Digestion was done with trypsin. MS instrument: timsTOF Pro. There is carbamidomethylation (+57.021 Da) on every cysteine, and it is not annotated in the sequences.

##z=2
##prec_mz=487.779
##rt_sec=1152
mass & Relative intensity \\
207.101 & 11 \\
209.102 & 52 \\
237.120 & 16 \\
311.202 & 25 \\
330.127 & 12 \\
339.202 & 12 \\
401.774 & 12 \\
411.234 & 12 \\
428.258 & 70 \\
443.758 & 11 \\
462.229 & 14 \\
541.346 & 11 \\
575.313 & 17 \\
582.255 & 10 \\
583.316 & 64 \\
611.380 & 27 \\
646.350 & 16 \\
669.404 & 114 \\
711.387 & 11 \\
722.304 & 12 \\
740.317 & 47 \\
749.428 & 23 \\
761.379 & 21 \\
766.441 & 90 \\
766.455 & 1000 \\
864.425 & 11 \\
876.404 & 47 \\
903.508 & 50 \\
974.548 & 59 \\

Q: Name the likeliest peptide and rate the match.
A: AHPGALPVGR
Estimated confidence: very strong, 99%

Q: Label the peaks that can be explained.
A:
b2 209.102
internal-PGAL 339.202
y4-17 411.234
y4 428.258
y5 541.346
y7 669.404
y8-17 749.428
y8 766.455
y9 903.508
prec 974.548

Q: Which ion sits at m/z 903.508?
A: At m/z 903.508: y9, corresponding to the last 9 residues (HPGALPVGR), charge 1+.

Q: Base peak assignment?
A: The peak at m/z 766.455 is the ion y8, which here means the last 8 residues (PGALPVGR), charge 1+.

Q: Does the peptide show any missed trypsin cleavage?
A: No.

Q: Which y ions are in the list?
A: y4, y5, y7, y8 and y9.